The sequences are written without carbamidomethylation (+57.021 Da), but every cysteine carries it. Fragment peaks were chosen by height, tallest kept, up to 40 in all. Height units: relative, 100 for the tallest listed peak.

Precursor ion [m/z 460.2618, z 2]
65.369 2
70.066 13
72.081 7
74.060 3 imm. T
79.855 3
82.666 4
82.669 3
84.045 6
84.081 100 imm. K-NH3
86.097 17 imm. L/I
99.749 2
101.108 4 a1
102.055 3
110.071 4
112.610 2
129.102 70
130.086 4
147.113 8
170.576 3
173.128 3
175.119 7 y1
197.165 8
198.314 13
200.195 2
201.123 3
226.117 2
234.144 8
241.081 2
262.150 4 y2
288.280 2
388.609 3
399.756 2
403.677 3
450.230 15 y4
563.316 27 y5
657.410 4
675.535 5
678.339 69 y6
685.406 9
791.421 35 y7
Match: KLDITSSR
Confidence: 0.99
Formula: C38H70N12O14 | Intensity explained: 58% | Bond coverage: 6 of 7 | Protein match: PCI domain-containing protein (A0A3Q0KVL4) | Residues: 113-120 | Stretches of unproven order: T5-S6

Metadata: Sample source (organism): Schistosoma mansoni. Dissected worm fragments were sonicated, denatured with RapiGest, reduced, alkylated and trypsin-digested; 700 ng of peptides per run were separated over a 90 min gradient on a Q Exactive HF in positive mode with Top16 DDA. Experimental condition: material: esophageal fragment of adult worm; time: adult, 45 days after mouse infection. Cleavage enzyme: trypsin. Instrument | Q Exactive HF.